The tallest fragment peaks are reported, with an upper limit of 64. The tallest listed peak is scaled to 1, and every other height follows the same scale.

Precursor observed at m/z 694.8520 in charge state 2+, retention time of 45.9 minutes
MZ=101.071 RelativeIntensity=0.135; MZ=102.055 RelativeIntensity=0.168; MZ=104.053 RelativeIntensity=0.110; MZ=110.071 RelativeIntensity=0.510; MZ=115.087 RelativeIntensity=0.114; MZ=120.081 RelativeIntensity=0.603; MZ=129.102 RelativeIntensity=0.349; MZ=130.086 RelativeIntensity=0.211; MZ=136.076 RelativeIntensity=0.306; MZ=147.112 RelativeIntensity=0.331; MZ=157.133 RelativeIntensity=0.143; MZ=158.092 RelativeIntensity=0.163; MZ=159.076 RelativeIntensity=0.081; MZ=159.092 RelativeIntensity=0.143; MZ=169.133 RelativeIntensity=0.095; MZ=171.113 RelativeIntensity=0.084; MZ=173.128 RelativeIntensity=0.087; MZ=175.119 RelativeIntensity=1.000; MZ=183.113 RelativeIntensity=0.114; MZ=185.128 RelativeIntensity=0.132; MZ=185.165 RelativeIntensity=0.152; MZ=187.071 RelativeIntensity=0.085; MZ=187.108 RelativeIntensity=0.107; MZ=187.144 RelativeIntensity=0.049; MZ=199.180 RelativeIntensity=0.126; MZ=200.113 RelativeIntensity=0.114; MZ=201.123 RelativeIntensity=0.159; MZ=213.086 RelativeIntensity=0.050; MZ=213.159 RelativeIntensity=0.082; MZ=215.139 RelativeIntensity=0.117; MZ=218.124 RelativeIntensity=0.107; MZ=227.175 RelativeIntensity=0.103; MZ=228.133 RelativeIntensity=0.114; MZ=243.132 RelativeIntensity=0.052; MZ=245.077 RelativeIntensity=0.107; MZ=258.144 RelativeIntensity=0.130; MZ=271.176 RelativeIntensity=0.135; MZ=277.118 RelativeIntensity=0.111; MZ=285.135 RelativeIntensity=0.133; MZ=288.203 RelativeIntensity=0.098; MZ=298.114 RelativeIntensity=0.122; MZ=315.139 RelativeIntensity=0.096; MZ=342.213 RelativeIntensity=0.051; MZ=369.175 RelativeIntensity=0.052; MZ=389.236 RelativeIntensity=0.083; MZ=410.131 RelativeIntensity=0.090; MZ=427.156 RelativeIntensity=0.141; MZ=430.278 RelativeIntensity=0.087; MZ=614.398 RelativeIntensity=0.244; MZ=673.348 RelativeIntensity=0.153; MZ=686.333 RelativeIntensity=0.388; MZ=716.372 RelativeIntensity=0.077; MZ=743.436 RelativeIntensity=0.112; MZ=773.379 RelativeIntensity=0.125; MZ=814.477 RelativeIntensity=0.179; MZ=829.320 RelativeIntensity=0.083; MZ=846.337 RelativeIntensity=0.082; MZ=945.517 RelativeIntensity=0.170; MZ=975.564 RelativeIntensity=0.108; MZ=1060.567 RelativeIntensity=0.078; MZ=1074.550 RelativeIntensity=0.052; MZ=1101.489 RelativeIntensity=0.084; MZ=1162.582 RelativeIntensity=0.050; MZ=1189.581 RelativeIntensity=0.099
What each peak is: 102.055 = immonium E | 104.053 = immonium M | 158.092 = y1-NH3+ | 175.119 = y1+ | 200.113 = b1+ | 271.176 = y2-NH3+ | 288.203 = y2+ | 298.114 = b2-NH3+ | 315.139 = b2+ | 342.213 = y3-NH3+ | 427.156 = b3-NH3+ | 430.278 = y4+ | 614.398 = y6+ | 686.333 = p-NH3++ | 743.436 = y7+ | 814.477 = y8+ | 829.320 = b7-NH3+ | 846.337 = b7+ | 945.517 = y9+ | 1074.550 = y10+ | 1101.489 = b10+ | 1189.581 = y11+
Putative IDs:
1. [Carbamyl]-RDEMAEALAALR - 90%
Precursor error: +1.2 ppm
Bond coverage: 10 of 11
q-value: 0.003
Observed mass: 1387.689 Da
Residues the ladder does not order: none

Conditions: The sample derives from Prorocentrum donghaiense. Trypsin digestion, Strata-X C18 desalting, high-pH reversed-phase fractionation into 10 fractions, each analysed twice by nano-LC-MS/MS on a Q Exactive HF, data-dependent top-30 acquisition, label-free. Recorded for this sample: material: cells (field phytoplankton); setting: coastal sea, dinoflagellate bloom area; extract: tryptic peptides, high-pH reversed-phase fraction. Enzyme used for proteolysis: trypsin. Instrument used: Q Exactive HF. Fragmentation used: HCD.